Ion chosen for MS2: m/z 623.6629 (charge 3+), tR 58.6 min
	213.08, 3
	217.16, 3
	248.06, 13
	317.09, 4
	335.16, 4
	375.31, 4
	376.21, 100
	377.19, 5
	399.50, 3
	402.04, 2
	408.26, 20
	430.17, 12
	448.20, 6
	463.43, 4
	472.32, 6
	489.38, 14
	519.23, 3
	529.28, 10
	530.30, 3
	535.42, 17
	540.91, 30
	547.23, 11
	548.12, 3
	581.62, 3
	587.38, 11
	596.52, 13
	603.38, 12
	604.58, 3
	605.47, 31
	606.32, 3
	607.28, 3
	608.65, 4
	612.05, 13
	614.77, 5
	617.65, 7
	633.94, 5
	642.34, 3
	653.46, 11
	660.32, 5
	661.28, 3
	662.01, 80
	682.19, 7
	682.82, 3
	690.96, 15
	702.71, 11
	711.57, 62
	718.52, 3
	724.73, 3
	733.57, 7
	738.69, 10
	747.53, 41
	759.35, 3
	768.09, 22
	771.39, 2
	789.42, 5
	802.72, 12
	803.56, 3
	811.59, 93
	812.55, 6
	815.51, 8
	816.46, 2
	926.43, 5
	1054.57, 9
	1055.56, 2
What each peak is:
376.21 y1
489.38 y2
603.38 y3
718.52 y4
815.51 y5
408.26 y5^2
540.91 y7^2
605.47 y8^2
662.01 y9^2
711.57 y10^2
768.09 y11^2
811.59 y12^2
248.06 b2
335.16 b3
448.20 b4
547.23 b5
660.32 b6
789.42 b7
926.43 b8
1054.57 b9
633.94 b11^2
690.96 b12^2
747.53 b13^2
596.52 y8-H2O^2
317.09 b3-H2O
430.17 b4-H2O
529.28 b5-H2O
642.34 b6-H2O
771.39 b7-H2O
738.69 b13-H2O^2 or b13-NH3^2
377.19 y1+i
530.30 b5-H2O+i
548.12 b5+i
661.28 b6+i
816.46 y5+i
1055.56 b9+i
Candidate peptides: {"SC(cam)SLVLEHQPDNIK(tmt)": "99%"}
Formula: C77[13C]4H134N21[15N]O26S
Theoretical neutral mass: 1867.9665 Da
Bonds covered: 12 of 13
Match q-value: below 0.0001
Protein match: Peptidyl-prolyl cis-trans isomerase FKBP8 (FKBP8, Q14318)
Protein positions: 294-307
Measured neutral mass: 1867.967 Da
Order not fixed by the main ion series: S1-C2

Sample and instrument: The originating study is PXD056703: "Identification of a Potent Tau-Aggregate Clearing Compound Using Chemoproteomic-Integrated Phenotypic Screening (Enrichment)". Sampled organism(s): Homo sapiens. Experimental condition: strain: SH-SY5Y; material: cell lysate; extract: streptavidin enrichment of probe-labelled proteins. Enzyme: trypsin. The peptide ions were fragmented by CID; the mass spectrometer was Orbitrap Fusion Lumos. Fragment masses are of low resolution, good to about 0.5 m/z.